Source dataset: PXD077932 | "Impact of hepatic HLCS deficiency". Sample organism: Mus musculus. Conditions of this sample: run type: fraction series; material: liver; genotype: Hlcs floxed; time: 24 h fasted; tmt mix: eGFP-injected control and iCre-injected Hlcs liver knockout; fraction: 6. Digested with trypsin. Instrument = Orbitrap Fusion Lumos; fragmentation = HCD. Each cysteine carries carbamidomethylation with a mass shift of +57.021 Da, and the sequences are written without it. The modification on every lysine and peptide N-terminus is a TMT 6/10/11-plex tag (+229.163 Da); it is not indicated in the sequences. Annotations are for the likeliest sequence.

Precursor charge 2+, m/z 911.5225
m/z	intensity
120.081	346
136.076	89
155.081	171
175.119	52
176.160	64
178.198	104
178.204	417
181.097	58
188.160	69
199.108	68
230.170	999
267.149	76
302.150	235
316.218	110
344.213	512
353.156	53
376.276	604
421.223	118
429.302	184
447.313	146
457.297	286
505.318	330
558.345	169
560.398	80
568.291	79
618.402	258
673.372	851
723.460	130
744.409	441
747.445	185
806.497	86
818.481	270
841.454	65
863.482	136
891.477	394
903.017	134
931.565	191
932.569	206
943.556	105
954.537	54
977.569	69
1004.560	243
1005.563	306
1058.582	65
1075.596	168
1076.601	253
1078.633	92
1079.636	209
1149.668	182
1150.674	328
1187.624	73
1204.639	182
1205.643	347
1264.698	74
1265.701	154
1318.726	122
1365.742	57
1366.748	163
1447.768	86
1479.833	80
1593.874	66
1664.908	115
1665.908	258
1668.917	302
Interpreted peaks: 230.170 (whole tag) | 673.372 (b(4)) | 376.276 (y(1)) | 344.213 (b(1)) | 744.409 (b(5)) | 891.477 (b(6)) | 120.081 (imm(F)) | 505.318 (y(2)) | 1005.563 (b(7) isotope) | 457.297 (b(2)) | 818.481 (y(5)) | 618.402 (y(3)) | 1004.560 (b(7)) | 932.569 (y(6) isotope) | 931.565 (y(6)) | 747.445 (y(4)) | 429.302 (a(2)) | 1149.668 (y(8)) | 1204.639 (b(9)) | 558.345 (b(3)) | 1075.596 (b(8)) | 863.482 (a(6)) | 316.218 (a(1)) | 1078.633 (y(7)) | 1264.698 (y(9)) | 1187.624 (b(9)-NH3) | 1365.742 (y(10))
Best hit: NLTDAFLAEIEK
Assignment confidence: high, 99%
Mods: only the fixed ones | Chemical formula: C77[13C]8H138N16[15N]2O25 | Theoretical neutral mass: 1821.0290 Da | Mass error: +0.8 ppm | Bond coverage: 11 of 11 | Observed mass: 1821.030 Da